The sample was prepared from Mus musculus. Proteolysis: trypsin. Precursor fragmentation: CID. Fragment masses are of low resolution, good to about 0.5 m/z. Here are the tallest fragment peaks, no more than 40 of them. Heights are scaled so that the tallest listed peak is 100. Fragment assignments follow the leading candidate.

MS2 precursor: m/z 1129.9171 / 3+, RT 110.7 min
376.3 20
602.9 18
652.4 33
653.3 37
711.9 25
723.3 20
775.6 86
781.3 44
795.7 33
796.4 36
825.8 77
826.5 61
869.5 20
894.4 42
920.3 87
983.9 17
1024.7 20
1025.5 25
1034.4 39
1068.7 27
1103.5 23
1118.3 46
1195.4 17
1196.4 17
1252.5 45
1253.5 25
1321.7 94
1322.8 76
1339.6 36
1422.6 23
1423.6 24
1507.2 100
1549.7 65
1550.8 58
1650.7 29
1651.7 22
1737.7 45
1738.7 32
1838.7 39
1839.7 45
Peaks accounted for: y1 +K[TMT6plex] at 376.3; y3 +NY at 653.3; y4 +Q at 781.3; y5 +I at 894.4; y8 +N[Deamidated]GE at 1195.4; y9 +G at 1252.5; y10 +S at 1339.6; y12 +PL at 1549.7; y12^2 at 775.6; y13 +T at 1650.7; y13^2 at 825.8; y15^2 +WE at 983.9; y16^2 +T at 1034.4; b5 at 723.3; b11 at 1321.7; b12 +T at 1422.6; b12^2 at 711.9; b14 +WE at 1737.7; b14^2 at 869.5; b15 +T at 1838.7; b15^2 at 920.3; b18^2 +PLS at 1068.7; b26^2 at 1507.2; b9-18 at 1103.5; b13-18^2 at 795.7; b17^2 or y16-18^2 at 1024.7; y9 M+1 at 1253.5; b11 M+1 at 1322.8; b12 M+1 at 1423.6; y12 M+1 at 1550.8; y13 M+1 at 1651.7; b14 M+1 at 1738.7; b15 M+1 at 1839.7
Best hit: [TMT6plex]-AYATSPTSITVTWETPLSGN[Deamidated]GEIQNYK[TMT6plex]
Match confidence: strong, 85%
Next best: nothing close
Modified residues: a TMT 6/10/11-plex tag on the N-terminus, deamidation on N20 and a TMT 6/10/11-plex tag on K27 | Explained intensity: 86% | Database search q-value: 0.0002 | From protein: Neogenin (Neo1, P97798) | Location: 578-604 | Neutral mass: 3386.729 Da